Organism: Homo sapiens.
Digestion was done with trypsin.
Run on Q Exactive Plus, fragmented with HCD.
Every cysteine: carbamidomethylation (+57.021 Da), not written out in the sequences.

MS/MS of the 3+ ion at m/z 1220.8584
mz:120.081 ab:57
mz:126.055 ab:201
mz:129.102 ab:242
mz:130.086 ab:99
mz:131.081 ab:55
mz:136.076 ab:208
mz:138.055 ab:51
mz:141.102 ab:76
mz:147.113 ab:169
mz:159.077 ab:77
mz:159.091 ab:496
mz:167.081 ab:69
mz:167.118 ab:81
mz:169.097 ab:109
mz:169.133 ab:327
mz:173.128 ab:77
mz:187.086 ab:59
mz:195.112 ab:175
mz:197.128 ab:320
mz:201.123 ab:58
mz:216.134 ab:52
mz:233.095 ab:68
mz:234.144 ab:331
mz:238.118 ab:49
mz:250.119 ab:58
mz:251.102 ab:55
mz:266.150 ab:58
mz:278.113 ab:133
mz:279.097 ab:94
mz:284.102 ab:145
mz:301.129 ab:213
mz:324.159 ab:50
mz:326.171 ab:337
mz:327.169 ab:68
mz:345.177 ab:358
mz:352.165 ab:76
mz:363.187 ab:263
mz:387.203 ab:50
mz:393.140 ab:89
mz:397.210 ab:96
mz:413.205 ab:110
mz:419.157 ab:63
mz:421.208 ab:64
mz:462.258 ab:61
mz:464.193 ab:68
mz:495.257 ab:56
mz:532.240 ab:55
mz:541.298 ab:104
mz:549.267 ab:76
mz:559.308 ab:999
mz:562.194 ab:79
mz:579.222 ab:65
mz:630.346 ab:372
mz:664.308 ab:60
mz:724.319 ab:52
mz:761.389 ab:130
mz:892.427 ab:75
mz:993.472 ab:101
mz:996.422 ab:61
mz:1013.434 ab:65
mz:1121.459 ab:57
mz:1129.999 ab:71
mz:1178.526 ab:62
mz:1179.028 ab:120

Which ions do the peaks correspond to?
ion	m/z
y1 +K	147.113
y2 +S	234.144
y3 +E	363.187
y4 +V	462.258
y5 +P	559.308
y6 +A	630.346
y7 +M	761.389
y8 +M	892.427
y9 +T	993.472
b2 +SL	201.123
b3 +W	387.203
b5 +NY	664.308
b8 +DYA	1013.434
y1-18	129.102
y1-17	130.086
y2-18	216.134
y3-18	345.177
y5-18	541.298
y13-18^2+	724.319
y19-18^2+	1121.459
y20-98^2+	1129.999
y21-98^2+	1178.526
a2	173.128
int AP-28	141.102
int PP-28	167.118
int AP	169.097
int PV-28	169.133
int PP	195.112
int PV	197.128
int TM	233.095
int NY-28	250.119
int YD-28	251.102
int APP	266.150
int NY	278.113
int YD	279.097
int WN	301.129
int PVE	326.171
int NYD	393.140
int APVE	397.210
int PVES	413.205
int PPPE	421.208
int WNY	464.193
int PPPEQ	549.267
int WNYD	579.222
immonium Y	136.076
immonium W	159.091
y21-98^2+ isotope	1179.028

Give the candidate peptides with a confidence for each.
SLWNYDYAPPPPPEQCLS[+79.9663]DDEITMMAPVESK, highly likely, 95%

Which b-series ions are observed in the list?
b2, b3, b5 and b8.